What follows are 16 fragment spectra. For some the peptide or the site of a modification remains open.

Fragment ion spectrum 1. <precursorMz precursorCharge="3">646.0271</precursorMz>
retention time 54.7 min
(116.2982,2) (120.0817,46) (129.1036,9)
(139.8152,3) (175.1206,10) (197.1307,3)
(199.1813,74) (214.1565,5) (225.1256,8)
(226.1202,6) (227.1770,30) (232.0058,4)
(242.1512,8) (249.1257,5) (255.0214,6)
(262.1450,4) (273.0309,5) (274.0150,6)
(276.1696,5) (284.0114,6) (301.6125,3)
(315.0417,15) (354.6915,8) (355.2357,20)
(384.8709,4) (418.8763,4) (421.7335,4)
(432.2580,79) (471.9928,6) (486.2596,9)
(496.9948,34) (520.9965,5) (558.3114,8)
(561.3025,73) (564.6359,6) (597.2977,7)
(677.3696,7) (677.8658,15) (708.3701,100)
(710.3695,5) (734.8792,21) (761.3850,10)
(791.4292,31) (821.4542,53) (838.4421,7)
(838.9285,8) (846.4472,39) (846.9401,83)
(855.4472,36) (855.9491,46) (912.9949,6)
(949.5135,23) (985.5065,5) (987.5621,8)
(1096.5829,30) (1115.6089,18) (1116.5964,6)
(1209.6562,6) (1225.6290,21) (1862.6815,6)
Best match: LLQLDKEFQLFQ[Deamidated]GVTR - confident
Formula: C89H142N22O26
Calculated monoisotopic mass: 1935.0466 Da
Taxon: Homo sapiens
Fragment ions:
ion	m/z
y6	708.3701
y14-NH3 2+	846.9401
y4	432.2580
a2	199.1813
y5	561.3025
y7	821.4542
y14 2+ 13C	855.9491
imm F	120.0817
y14-H2O 2+	846.4472
y14 2+	855.4472
y13 2+	791.4292
b2	227.1770
y9	1096.5829
y8	949.5135
y10	1225.6290
y12 2+	734.8792
b3	355.2357
b9	1115.6089
y1	175.1206
int LDKE	486.2596
y6 2+	354.6915
int LQ	242.1512
b8	987.5621
b9 2+	558.3114
y11 2+	677.3696
y2	276.1696
int LQ-CO	214.1565

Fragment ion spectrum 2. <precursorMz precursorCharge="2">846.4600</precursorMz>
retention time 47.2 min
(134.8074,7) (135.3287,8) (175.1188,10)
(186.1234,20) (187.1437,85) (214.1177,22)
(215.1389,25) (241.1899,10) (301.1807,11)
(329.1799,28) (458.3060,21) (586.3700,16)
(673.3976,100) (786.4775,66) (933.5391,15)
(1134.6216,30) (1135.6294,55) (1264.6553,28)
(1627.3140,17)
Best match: TLNVESNFISGAGILR selected as M+1 - fairly confident
Formula: C74H123N21O24
Calculated monoisotopic mass: 1689.9050 Da
Taxon: Homo sapiens
Fragment ions:
ion	m/z
y7	673.3976
a2	187.1437
y8	786.4775
y11 13C	1135.6294
y11	1134.6216
b3	329.1799
b2	215.1389
int NV	214.1177
y4	458.3060
int NV-CO	186.1234
y6	586.3700
y9	933.5391
y1	175.1188

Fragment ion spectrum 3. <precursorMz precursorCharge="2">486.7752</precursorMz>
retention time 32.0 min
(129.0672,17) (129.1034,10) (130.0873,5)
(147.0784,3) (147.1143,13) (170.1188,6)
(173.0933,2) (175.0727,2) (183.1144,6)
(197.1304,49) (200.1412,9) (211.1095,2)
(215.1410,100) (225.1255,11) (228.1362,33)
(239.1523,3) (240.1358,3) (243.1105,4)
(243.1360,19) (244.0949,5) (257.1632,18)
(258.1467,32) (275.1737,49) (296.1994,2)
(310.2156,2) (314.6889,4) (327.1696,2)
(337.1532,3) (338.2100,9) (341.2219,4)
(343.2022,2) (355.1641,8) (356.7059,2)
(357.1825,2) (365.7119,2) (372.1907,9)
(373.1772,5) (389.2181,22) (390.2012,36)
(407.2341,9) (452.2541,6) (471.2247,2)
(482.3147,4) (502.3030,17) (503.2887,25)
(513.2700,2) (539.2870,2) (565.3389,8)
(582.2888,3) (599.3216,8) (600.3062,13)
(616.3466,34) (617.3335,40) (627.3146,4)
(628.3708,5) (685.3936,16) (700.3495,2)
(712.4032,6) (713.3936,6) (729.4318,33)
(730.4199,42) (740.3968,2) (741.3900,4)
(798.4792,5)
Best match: EILNIN[Deamidated]QK - confident
Formula: C42H73N11O15
Calculated monoisotopic mass: 971.5288 Da
Taxon: Homo sapiens
Fragment ions:
ion	m/z
a2	215.1410
y2	275.1737
y6	730.4199
y5	617.3335
y3	390.2012
int LN	228.1362
y2-NH3	258.1467
y4	503.2887
b2	243.1360
y2-H2O	257.1632
y1	147.1143
y5-NH3	600.3062
b2-H2O	225.1255
y1-H2O	129.1034
y3-H2O	372.1907
b3-H2O	338.2100
int LN-CO	200.1412
b5-H2O	565.3389
b4-H2O	452.2541
y6-NH3	713.3936
y3-NH3	373.1772
int N[Deamidated]Q	244.0949
y1-NH3	130.0873
int ILN	341.2219
int NIN[Deamidated]Q	471.2247
y6 2+	365.7119
int IN[Deamidated]Q	357.1825

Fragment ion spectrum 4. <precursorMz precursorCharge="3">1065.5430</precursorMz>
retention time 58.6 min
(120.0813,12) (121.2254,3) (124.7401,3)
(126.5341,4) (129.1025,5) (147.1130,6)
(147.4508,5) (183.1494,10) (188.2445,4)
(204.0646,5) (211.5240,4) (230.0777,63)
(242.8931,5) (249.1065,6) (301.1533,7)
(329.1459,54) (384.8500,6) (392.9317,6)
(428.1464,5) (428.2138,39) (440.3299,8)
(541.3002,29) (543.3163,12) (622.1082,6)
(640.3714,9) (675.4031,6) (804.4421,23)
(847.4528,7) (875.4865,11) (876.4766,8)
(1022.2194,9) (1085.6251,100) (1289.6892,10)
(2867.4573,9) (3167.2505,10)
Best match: DNVVIVYELLEEM[Oxidation]LDNGFPLATESNILK - fairly confident
Formula: C143H228N32O48S
Calculated monoisotopic mass: 3193.6104 Da
Taxon: Homo sapiens
Fragment ions:
ion	m/z
y10	1085.6251
b2	230.0777
b3	329.1459
b4	428.2138
b5	541.3002
y7	804.4421
imm F	120.0813
y10 2+	543.3163
y8	875.4865
b6	640.3714
a3	301.1533
y1	147.1130
y1-H2O	129.1025

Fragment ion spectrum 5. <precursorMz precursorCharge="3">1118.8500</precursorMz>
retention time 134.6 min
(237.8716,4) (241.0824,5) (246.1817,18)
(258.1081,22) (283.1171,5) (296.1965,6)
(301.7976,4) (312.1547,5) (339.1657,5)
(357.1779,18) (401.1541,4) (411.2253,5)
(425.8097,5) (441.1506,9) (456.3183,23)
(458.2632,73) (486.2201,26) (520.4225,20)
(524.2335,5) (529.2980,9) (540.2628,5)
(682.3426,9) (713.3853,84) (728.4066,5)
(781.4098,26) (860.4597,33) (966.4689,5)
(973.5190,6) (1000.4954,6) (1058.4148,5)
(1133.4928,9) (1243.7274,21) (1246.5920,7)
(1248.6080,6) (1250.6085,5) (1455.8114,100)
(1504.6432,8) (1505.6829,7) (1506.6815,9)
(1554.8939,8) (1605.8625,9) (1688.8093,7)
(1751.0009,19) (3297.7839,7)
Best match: IGFPETTEEELEEIASENSDC[Carbamidomethyl]IFPSAPDVK selected as M+1 - fairly confident
Formula: C145H221N33O56S
Calculated monoisotopic mass: 3352.5181 Da
Taxon: Homo sapiens
Fragment ions:
ion	m/z
y7	713.3853
y4	458.2632
y8	860.4597
y2	246.1817
b10	1133.4928
y5	529.2980
b13	1504.6432
b11	1246.5920
b15	1688.8093
y11	1248.6080
y9	973.5190
int PDV	312.1547

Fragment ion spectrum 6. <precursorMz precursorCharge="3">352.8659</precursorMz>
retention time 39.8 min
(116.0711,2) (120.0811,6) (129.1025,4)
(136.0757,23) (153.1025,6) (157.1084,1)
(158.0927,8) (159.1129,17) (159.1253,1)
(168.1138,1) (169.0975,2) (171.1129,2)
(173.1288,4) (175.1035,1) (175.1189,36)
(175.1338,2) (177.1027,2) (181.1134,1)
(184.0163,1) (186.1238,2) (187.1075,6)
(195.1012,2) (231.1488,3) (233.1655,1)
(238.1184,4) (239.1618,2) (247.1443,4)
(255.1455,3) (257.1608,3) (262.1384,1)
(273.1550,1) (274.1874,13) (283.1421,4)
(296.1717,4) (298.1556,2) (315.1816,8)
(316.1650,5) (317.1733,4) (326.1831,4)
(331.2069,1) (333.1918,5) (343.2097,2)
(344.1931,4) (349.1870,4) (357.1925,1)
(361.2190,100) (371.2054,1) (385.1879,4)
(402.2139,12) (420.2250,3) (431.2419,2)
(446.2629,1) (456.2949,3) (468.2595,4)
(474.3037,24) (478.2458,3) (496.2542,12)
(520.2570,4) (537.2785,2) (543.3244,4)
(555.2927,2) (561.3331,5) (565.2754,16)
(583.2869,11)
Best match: KGFYSLSVR - confident
Formula: C49H77N13O13
Calculated monoisotopic mass: 1055.5764 Da
Taxon: Homo sapiens
Fragment ions:
ion	m/z
y3	361.2190
y1	175.1189
y4	474.3037
imm Y	136.0757
int SV-CO	159.1129
b5-H2O	565.2754
y2	274.1874
b4	496.2542
b5	583.2869
b3-H2O	315.1816
y1-NH3	158.0927
int SV	187.1075
imm F	120.0811
b3-NH3	316.1650
b3	333.1918
y5	561.3331
y3-NH3	344.1931
b5-H2O 2+	283.1421
y5-H2O	543.3244
a4	468.2595
y4-H2O	456.2949
y2-NH3	257.1608
b4-H2O	478.2458
b2	186.1238
a5	555.2927
b2-NH3	169.0975
y3-H2O	343.2097
y3 2+	181.1134
b2-H2O	168.1138
y1-H2O	157.1084

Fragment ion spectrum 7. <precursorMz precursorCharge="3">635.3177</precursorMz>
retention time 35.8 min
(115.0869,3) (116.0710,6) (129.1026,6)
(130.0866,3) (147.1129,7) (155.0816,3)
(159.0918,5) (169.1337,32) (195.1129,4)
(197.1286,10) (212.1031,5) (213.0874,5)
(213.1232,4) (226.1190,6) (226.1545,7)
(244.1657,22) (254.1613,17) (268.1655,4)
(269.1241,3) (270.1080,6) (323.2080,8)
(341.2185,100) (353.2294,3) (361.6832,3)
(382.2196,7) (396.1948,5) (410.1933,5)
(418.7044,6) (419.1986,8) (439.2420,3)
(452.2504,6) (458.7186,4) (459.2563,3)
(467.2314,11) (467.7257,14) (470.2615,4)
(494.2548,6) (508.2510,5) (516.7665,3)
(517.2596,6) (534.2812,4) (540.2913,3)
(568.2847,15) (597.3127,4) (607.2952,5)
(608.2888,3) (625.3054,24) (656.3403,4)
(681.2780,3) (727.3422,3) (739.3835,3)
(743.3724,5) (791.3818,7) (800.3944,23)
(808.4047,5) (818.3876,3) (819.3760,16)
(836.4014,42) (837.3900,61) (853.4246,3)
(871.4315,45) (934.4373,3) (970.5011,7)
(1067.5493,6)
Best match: RPQGEGPNPVAGSWEPPK selected as M+1 - leaning / RPQGEGPN[Deamidated]PVAGSWEPPK - doubtful
Taxon: Homo sapiens
Fragment ions (best match):
ion	m/z
y3	341.2185
y8	871.4315
b8	836.4014
int PV-CO	169.1337
b6	625.3054
y7	800.3944
y2	244.1657
b2	254.1613
b8-NH3	819.3760
b5	568.2847
b9 2+	467.2314
int PV	197.1286
y3-H2O	323.2080
y9	970.5011
y2-H2O	226.1545
y1	147.1129
b3	382.2196
int PQ	226.1190
y10	1067.5493
b8 2+	418.7044
y4-H2O	452.2504
y1-H2O	129.1026
y6	743.3724
b8-NH3 2+	410.1933
int PN	212.1031
b10-NH3 2+	508.2510
a8	808.4047
b6-H2O	607.2952
imm W	159.0918
b9-NH3 2+	458.7186
y5	656.3403
y10 2+	534.2812
int PP	195.1129
int PVA	268.1655
a6	597.3127
y4	470.2615
y1-NH3	130.0866
b7 2+	361.6832
b10 2+	516.7665
int GPN	269.1241
a5	540.2913
b4	439.2420
int GP	155.0816
y8-H2O	853.4246
b8-H2O	818.3876

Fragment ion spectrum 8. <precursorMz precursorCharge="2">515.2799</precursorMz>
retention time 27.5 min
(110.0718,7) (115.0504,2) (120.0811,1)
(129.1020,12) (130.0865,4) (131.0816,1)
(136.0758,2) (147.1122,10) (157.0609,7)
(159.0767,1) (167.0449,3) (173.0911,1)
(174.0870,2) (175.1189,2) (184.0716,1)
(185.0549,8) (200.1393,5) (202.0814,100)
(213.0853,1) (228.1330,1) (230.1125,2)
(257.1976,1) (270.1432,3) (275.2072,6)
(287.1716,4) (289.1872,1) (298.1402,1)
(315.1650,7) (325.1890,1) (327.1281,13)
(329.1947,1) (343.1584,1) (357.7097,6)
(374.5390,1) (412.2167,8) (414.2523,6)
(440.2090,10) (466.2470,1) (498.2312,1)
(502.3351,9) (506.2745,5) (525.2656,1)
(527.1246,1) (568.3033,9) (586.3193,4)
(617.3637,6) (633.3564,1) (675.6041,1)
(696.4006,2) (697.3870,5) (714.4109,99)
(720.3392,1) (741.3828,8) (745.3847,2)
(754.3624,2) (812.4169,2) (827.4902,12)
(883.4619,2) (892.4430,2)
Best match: SNLPDNLKK selected as M+1 - leaning / SN[Deamidated]LPDNLKK - doubtful
Taxon: Homo sapiens
Fragment ions (best match):
ion	m/z
b2	202.0814
y6	714.4109
int PDN	327.1281
y7	827.4902
y1-H2O	129.1020
int NLPD	440.2090
y1	147.1122
int PDNLK	568.3033
y4	502.3351
b2-NH3	185.0549
b4	412.2167
b3	315.1650
y6 2+	357.7097
y7 2+	414.2523
y5	617.3637
y2	275.2072
precursor-NH3 2+	506.2745
y6-NH3	697.3870
int NL-CO	200.1393
y1-NH3	130.0865
a3	287.1716
a2	174.0870
y6-H2O	696.4006
b7	754.3624
int NL	228.1330
y2-H2O	257.1976
int DNL	343.1584
int PD	213.0853
b3-NH3	298.1402
b2-H2O	184.0716

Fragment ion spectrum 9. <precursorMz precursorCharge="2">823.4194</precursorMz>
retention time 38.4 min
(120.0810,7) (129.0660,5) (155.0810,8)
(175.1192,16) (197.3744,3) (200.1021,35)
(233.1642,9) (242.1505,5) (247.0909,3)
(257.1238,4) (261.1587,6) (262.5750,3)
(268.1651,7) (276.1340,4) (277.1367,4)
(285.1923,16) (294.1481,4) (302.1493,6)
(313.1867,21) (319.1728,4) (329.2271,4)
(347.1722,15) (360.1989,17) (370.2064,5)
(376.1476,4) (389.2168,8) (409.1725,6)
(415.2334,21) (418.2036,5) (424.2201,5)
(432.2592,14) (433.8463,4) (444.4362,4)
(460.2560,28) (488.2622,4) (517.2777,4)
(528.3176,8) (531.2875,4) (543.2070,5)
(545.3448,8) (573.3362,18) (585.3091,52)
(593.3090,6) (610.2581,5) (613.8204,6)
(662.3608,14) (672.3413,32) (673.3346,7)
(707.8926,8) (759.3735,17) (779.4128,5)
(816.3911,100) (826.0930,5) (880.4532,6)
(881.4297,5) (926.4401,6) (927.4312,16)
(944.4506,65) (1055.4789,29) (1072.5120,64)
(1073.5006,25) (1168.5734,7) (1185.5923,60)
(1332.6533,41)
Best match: GAALFLQQGSSPQGQR selected as M+1 - fairly confident
Formula: C70H113N23O23
Calculated monoisotopic mass: 1643.8380 Da
Taxon: Homo sapiens
Fragment ions:
ion	m/z
y8	816.3911
y9	944.4506
y10	1072.5120
y11	1185.5923
y5	585.3091
y12	1332.6533
b3	200.1021
y6	672.3413
y10-NH3	1055.4789
b5	460.2560
b4	313.1867
b6	573.3362
y7	759.3735
y3	360.1989
a4	285.1923
y9-NH3	927.4312
y1	175.1192
a5	432.2592
int LF-CO	233.1642
int FLQ	389.2168
a6	545.3448
y11-NH3	1168.5734
imm F	120.0810
y9-H2O	926.4401
y11 2+	593.3090
int LF	261.1587
int LQ	242.1505
int LQQ	370.2064
b2	129.0660
y4	488.2622
int FLQQ	517.2777
int QQ	257.1238

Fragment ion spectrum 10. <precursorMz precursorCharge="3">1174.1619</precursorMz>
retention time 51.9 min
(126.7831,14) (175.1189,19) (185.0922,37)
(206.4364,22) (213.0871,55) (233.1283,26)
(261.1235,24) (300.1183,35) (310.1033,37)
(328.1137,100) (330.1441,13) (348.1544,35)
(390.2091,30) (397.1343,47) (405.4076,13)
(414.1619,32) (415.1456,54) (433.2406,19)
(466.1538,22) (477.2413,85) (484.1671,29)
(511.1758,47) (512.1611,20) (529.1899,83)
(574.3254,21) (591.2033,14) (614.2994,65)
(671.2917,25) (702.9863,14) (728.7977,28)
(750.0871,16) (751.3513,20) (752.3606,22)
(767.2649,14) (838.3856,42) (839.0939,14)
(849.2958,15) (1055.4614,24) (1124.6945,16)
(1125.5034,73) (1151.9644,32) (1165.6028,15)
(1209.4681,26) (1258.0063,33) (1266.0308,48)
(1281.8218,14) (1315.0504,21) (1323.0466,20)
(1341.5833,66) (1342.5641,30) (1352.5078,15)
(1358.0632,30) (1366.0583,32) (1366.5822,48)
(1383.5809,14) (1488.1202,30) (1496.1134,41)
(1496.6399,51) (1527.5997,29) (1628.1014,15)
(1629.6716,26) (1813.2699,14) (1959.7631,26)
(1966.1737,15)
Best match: DPDSNPYSLLDNTESDQTADTDASESHHSTNR selected as M+1 - fairly confident
Formula: C140H211N43O64
Calculated monoisotopic mass: 3518.4578 Da
Taxon: Homo sapiens
Fragment ions:
ion	m/z
b3	328.1137
y4	477.2413
b5	529.1899
y10	1125.5034
y12	1341.5833
y5	614.2994
b2	213.0871
b4	415.1456
y23 2+	1266.0308
b4-H2O	397.1343
b5-H2O	511.1758
y7	838.3856
a2	185.0922
b3-H2O	310.1033
int PYS	348.1544
a3	300.1183
int PDSN	414.1619
y21 2+	1151.9644
y3	390.2091
y13 2+	728.7977
int PY-CO	233.1283
y12 2+	671.2917
int PY	261.1235
y6 13C	752.3606
int PYSLL	574.3254
b5-NH3	512.1611
y6	751.3513
y1	175.1189
int PYS-H2O	330.1441

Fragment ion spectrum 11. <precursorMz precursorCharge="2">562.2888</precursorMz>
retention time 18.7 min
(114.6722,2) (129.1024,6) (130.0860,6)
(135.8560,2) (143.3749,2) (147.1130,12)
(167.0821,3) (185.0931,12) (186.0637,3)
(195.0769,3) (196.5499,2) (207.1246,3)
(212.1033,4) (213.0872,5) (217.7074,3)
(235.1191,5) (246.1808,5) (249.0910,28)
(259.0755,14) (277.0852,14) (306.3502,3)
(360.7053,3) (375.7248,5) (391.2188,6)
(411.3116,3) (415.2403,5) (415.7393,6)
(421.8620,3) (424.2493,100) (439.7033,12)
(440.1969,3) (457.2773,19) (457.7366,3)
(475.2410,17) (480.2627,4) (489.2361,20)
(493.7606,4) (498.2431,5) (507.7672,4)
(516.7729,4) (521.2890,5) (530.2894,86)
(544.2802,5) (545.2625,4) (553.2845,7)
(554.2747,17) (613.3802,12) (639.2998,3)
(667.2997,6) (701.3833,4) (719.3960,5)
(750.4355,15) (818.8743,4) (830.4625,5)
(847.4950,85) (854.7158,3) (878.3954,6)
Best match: M[Oxidation]EPHRPNVK - confident
Formula: C47H78N16O14S
Calculated monoisotopic mass: 1122.5604 Da
Taxon: Homo sapiens
Fragment ions:
ion	m/z
y7 2+	424.2493
precursor-CH4SO 2+	530.2894
y7	847.4950
a2	249.0910
b8 2+	489.2361
y4	457.2773
y6	750.4355
b2-H2O	259.0755
b2	277.0852
y5	613.3802
y1	147.1130
b7 2+	439.7033
precursor-H2O 2+	553.2845
b5	667.2997
y7-NH3 2+	415.7393
y1-H2O	129.1024
int PHR	391.2188
b7	878.3954
y1-NH3	130.0860
b2-CH4SO	213.0872
int PH	235.1191
y7-NH3	830.4625
y6 2+	375.7248
y2	246.1808
int PHRPNV	701.3833
int PN	212.1033
y8-NH3 2+	480.2627
a5	639.2998
int PH-CO	207.1246

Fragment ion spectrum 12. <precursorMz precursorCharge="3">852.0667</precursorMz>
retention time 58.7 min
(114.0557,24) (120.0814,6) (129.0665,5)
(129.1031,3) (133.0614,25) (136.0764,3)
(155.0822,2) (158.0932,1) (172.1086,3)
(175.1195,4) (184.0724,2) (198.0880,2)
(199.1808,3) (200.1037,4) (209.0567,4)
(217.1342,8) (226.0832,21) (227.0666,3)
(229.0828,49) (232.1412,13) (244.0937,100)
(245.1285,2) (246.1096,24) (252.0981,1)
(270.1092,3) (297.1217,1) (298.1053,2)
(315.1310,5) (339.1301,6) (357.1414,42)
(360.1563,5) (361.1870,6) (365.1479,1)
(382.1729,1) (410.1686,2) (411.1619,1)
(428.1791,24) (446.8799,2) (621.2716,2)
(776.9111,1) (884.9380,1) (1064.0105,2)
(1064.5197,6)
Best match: [Acetyl]-ADQAPFDTDVNTLTRFVMEEGR - fairly confident
Formula: C109H168N30O39S
Calculated monoisotopic mass: 2553.1806 Da
Taxon: Homo sapiens
Fragment ions:
ion	m/z
int DQ	244.0937
b2	229.0828
b3	357.1414
b4	428.1791
b1	114.0557
y2	232.1412
int PF-CO	217.1342
imm F	120.0814
y3	361.1870
b3-H2O	339.1301
int DQA	315.1310
int PFD	360.1563
y1	175.1195
int QA	200.1037
int QA-CO	172.1086
b4-H2O	410.1686
y5	621.2716
y18 2+	1064.0105
int PF	245.1285
y1-NH3	158.0932

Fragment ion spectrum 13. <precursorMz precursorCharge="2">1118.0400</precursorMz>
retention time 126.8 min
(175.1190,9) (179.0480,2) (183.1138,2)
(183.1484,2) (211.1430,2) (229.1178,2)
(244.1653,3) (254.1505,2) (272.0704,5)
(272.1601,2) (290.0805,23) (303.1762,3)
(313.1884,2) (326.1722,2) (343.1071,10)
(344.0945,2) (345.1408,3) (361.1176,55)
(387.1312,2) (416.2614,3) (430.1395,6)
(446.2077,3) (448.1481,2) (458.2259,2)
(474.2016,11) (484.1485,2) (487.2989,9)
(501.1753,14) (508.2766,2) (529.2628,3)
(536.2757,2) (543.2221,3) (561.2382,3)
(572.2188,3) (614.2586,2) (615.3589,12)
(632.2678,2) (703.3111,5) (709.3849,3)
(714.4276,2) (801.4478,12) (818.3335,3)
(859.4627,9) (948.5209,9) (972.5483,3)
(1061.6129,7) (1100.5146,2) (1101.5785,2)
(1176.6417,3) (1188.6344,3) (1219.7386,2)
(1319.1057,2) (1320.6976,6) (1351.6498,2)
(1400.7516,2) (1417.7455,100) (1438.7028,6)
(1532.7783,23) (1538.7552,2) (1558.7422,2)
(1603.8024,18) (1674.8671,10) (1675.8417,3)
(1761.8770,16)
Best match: C[Carbamidomethyl]Q[Deamidated]ALSAADPGSDLFSVQALQR - confident
Formula: C94H151N27O34S
Calculated monoisotopic mass: 2234.0637 Da
Taxon: Homo sapiens
Fragment ions:
ion	m/z
y13	1417.7455
b3	361.1176
y14	1532.7783
b2	290.0805
y15	1603.8024
y17	1761.8770
y7	801.4478
y5	615.3589
b4	474.2016
y16	1674.8671
b3-H2O	343.1071
y1	175.1190
y8	948.5209
y4	487.2989
y9	1061.6129
y12	1320.6976
b7	703.3111
b2-H2O	272.0704
b8	818.3335
y2	303.1762
b5-H2O	543.2221
y3	416.2614
y10	1176.6417
y13 2+	709.3849
b5	561.2382
int SAAD	345.1408
a4	446.2077
b6	632.2678
int ALS-H2O	254.1505
y6	714.4276
b6-H2O	614.2586
int DL	229.1178
int QAL	313.1884
int ALS	272.1601
b3-NH3	344.0945

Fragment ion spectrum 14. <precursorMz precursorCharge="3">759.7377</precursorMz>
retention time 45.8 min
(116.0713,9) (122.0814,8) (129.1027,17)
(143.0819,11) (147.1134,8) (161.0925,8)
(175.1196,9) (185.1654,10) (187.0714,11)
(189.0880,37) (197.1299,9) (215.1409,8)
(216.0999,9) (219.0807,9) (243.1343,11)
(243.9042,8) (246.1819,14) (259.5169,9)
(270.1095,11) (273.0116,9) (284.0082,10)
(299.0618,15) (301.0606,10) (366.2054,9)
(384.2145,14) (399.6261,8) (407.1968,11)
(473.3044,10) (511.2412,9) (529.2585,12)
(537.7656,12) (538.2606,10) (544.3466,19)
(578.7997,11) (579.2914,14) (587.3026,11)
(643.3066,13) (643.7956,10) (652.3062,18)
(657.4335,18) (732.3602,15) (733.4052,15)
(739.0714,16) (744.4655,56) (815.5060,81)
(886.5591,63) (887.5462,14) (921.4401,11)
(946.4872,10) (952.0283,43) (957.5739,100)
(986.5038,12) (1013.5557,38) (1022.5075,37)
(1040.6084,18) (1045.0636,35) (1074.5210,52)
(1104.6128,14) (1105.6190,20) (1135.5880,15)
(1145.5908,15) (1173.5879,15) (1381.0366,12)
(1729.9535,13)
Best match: STGETIRSQNVM[Oxidation]AAASIANIVK - confident
Formula: C94H165N29O34S
Calculated monoisotopic mass: 2276.1794 Da
Taxon: Homo sapiens
Fragment ions:
ion	m/z
y10	957.5739
y8	815.5060
y7	744.4655
b10	1074.5210
y18 2+	952.0283
b2	189.0880
y20 2+	1045.0636
y5	544.3466
b12-NH3 2+	652.3062
y11-CH4SO	1040.6084
y6	657.4335
y1-H2O	129.1027
a11	1145.5908
b11	1173.5879
y11	1104.6128
y2	246.1819
b10 2+	537.7656
b10-NH3 2+	529.2585
int AA	143.0819
int GE	187.0714
b11 2+	587.3026
y4	473.3044
int M[Oxidation]A	219.0807
int TI-H2O	197.1299
int SQ	216.0999
int TI	215.1409
y1	147.1134
a2	161.0925

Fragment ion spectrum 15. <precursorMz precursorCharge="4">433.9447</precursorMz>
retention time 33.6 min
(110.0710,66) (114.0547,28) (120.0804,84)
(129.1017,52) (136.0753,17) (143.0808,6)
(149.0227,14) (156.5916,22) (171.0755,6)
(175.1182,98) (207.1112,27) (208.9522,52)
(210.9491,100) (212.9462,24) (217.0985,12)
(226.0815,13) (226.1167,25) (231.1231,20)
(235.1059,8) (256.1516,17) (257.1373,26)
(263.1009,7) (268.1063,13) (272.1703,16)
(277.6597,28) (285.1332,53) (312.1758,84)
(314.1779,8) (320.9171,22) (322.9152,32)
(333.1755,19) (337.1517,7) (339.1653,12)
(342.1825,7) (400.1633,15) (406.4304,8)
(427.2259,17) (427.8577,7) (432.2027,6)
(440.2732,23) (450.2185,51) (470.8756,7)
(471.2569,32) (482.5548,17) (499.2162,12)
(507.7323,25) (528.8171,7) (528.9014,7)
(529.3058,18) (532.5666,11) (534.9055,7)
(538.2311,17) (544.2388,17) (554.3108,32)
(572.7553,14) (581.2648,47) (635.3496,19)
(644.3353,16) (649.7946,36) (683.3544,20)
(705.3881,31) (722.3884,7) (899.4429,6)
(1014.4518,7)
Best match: [Acetyl]-ASSFHFDSEENKHR - confident
Formula: C74H105N23O26
Calculated monoisotopic mass: 1731.7601 Da
Taxon: Homo sapiens
Fragment ions:
ion	m/z
y1	175.1182
imm F	120.0804
y2	312.1758
imm H	110.0710
int FH	285.1332
y7 2+	450.2185
y9 2+	581.2648
y10 2+	649.7946
y4	554.3108
y4 2+	277.6597
b1	114.0547
int SF-CO	207.1112
int FH-CO	257.1373
y8 2+	507.7323
y3	440.2732
y2 2+	156.5916
y5	683.3544
y5-H2O 2+	333.1755
y11 3+	482.5548
y9-NH3 2+	572.7553
int SF-H2O	217.0985
y8-NH3 2+	499.2162
int SF	235.1059
y8	1014.4518
y5 2+	342.1825
int FD	263.1009
int FHF	432.2027

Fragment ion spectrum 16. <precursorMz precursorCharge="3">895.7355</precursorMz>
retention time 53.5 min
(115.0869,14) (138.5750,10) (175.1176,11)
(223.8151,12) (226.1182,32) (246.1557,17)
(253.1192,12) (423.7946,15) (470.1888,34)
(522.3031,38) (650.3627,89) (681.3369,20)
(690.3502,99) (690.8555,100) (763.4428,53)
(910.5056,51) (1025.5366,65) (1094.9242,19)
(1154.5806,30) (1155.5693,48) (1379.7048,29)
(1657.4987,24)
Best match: AASESTEQEEGDAPQEDFIQYIAR selected as M+1 - fairly confident
Formula: C113H170N30O46
Calculated monoisotopic mass: 2683.1885 Da
Taxon: Homo sapiens
Fragment ions:
ion	m/z
y11 2+ 13C	690.8555
y11 2+	690.3502
y5	650.3627
y8	1025.5366
y6	763.4428
y7	910.5056
y4	522.3031
int PQED	470.1888
int PQ	226.1182
y9	1154.5806
y11	1379.7048
y11-H2O 2+	681.3369
y2	246.1557
a2	115.0869
y1	175.1176

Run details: Sample origin: Homo sapiens. The protein sample was treated with trypsin for digestion. Fragmentation | HCD.